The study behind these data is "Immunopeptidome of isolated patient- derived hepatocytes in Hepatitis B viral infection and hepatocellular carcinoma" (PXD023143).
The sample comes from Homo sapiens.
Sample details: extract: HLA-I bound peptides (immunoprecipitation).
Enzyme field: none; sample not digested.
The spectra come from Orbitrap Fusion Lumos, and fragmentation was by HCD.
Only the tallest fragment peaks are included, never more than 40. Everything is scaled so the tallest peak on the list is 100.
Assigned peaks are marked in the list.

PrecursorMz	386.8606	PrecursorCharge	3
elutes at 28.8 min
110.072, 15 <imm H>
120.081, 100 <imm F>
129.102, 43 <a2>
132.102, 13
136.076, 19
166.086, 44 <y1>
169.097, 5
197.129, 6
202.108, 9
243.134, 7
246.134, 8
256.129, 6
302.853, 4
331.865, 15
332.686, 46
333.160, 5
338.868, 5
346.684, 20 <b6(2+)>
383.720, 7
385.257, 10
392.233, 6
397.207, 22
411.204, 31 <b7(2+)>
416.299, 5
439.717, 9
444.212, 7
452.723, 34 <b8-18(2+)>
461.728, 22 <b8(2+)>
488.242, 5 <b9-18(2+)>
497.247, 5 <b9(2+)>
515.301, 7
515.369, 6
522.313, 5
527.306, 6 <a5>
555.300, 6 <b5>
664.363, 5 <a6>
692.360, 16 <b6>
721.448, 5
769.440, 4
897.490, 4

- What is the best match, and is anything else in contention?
  GVQRNHETAF, 0.99